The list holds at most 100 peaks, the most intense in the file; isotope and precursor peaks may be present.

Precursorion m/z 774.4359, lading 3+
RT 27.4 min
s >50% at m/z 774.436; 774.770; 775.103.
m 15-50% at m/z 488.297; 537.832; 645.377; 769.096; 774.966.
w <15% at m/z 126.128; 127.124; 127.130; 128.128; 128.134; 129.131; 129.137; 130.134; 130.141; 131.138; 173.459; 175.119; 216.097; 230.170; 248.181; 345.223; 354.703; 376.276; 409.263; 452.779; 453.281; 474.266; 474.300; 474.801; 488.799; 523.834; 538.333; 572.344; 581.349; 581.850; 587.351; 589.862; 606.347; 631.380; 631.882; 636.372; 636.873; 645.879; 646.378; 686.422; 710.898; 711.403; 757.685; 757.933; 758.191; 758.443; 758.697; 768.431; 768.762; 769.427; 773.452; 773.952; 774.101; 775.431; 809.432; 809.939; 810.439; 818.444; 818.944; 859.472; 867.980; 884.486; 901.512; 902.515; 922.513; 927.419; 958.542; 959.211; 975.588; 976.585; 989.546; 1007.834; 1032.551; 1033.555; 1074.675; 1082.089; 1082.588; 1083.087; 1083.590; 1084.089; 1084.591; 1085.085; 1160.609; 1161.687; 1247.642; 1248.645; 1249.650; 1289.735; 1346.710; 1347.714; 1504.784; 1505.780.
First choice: [TMT6plex]-K[TMT6plex]TESAVSQMQSVIELGR
Certainty: firm, 99%
Modifications: a TMT 6/10/11-plex tag on the N-terminus and a TMT 6/10/11-plex tag on K1
Molecular formula: C93[13C]8H175N25[15N]2O32S
Calculated monoisotopic mass: 2320.2826 Da
Precursor mass error: +1.4 ppm
Share of listed intensity explained: 76%
Cleavages seen: 12 of 16
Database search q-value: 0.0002
Species: Homo sapiens
Fragment annotation: 126.128 [reporter]; 127.124 [reporter]; 127.130 [reporter]; 128.128 [reporter]; 128.134 [reporter]; 129.131 [reporter]; 129.137 [reporter]; 130.134 [reporter]; 130.141 [reporter]; 131.138 [reporter]; 175.119 [y1]; 216.097 [SQ internal]; 230.170 [cleaved tag]; 345.223 [y3]; 409.263 [b3^2]; 452.779 [b4^2]; 453.281 [b4^2 13C]; 474.266 [y4]; 488.297 [b5^2]; 488.799 [b5^2 13C]; 537.832 [b6^2]; 538.333 [b6^2 13C]; 572.344 [b7-H2O^2]; 581.349 [b7^2]; 581.850 [b7^2 13C]; 587.351 [y5]; 636.372 [b8-H2O^2]; 636.873 [b8-H2O^2 13C]; 645.377 [b8^2]; 645.879 [b8^2 13C]; 646.378 [b8^2 13C2]; 686.422 [y6]; 710.898 [b9^2]; 711.403 [b9^2 13C]; 768.431 [parent-H2O^3]; 768.762 [parent-NH3^3]; 769.096 [parent-NH3^3 13C]; 769.427 [parent-NH3^3 13C2]; 774.436 [parent^3]; 774.770 [parent^3 13C]; 775.103 [parent^3 13C2]; 775.431 [parent^3 13C3]; 809.432 [b11-H2O^2]; 809.939 [b11-H2O^2 13C]; 810.439 [b11-H2O^2 13C2]; 818.444 [b11^2]; 818.944 [b11^2 13C]; 867.980 [b12^2]; 884.486 [y8-NH3]; 901.512 [y8]; 902.515 [y8 13C]; 975.588 [b5]; 976.585 [b5 13C]; 1032.551 [y9]; 1033.555 [y9 13C]; 1160.609 [y10]; 1161.687 [b7]; 1247.642 [y11]; 1248.645 [y11 13C]; 1249.650 [y11 13C2]; 1346.710 [y12]; 1347.714 [y12 13C]; 1504.784 [y14]; 1505.780 [y14 13C]

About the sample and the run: The sample comes from Homo sapiens. Conditions of this sample: material: sperm from semen; clinical group: normal. Proteins were proteolysed with trypsin. These are HCD spectra acquired on Orbitrap Fusion.